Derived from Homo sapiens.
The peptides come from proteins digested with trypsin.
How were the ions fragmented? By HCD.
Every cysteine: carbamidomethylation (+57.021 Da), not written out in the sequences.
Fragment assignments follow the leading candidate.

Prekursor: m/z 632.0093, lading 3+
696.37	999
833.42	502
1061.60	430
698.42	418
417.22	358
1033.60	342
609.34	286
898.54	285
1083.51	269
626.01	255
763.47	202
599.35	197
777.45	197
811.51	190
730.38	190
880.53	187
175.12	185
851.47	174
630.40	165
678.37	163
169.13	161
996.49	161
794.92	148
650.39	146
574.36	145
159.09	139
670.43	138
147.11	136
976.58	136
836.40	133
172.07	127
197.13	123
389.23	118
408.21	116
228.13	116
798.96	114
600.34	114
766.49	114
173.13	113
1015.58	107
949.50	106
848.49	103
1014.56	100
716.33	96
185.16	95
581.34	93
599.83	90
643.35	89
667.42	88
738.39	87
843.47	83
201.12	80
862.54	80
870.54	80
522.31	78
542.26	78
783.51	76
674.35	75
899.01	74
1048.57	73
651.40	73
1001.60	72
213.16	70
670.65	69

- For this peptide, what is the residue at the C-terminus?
  Arginine, symbol R.

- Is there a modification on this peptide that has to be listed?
  No.

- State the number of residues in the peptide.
  Number of residues: 16.

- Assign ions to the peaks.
  y1+ +R at 175.12, y4+ +FSI at 522.31, y5+ +S at 609.34, y6+ +S at 696.37, y7+ +H at 833.42, y7++ at 417.22, y8+ +Y at 996.49, y9+ +S at 1083.51, y9++ at 542.26, b5+ at 599.35, b6+ +V at 698.42, b7+ +L at 811.51, b8+ +S at 898.54, b9+ +Y at 1061.60, b10++ +H at 599.83, b11++ +S at 643.35, y7-H2O++ at 408.21, b5-H2O+ at 581.34, b8-H2O+ at 880.53, a6+ at 670.43, a8+ at 870.54, a9+ at 1033.60, precursor-H2O+++ at 626.01, int LS-CO at 173.13, int VL-CO at 185.16, int LS at 201.12, int VL at 213.16

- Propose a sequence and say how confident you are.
  RIELSVLSYHSSFSIR [99%]

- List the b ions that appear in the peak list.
  b5, b6, b7, b8, b9, b10 and b11.

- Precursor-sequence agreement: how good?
  Computed m/z 632.0109, giving -2.5 ppm error.

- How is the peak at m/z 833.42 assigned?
  The identity of the m/z 833.42 peak is y7+: the last 7 residues (HSSFSIR), charge 1+.

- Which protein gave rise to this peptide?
  Rho GTPase-activating protein 35 (ARHGAP35, Q9NRY4), residues 832 to 847.